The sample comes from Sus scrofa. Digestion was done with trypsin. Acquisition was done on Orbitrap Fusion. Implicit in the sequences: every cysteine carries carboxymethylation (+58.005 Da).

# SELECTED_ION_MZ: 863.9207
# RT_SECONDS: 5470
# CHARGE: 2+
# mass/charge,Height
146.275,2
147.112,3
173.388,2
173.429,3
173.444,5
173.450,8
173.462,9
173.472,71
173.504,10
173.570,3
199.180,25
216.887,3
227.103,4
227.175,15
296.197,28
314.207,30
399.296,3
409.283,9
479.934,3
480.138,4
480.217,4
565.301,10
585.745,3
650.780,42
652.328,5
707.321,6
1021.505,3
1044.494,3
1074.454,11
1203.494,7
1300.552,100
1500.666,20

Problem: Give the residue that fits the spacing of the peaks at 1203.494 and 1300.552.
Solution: The match is proline (P): gap 97.058, residue mass 97.053.

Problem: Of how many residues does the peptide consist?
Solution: Residue count: 15.

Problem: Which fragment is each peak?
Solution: 147.112 -> y1 +K, 565.301 -> y5, 652.328 -> y6 +S, 1074.454 -> y9 +CFN, 1203.494 -> y10 +E, 1300.552 -> y11 +P, 650.780 -> y11 2+, 707.321 -> y12 2+ +L, 1500.666 -> y13 +S, 227.175 -> b2 +II, 314.207 -> b3 +S, 296.197 -> b3-H2O, 409.283 -> b4-H2O, 199.180 -> a2, 227.103 -> internal PE

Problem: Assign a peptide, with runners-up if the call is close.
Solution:
1. IISLPECFNSPYGTK, 0.99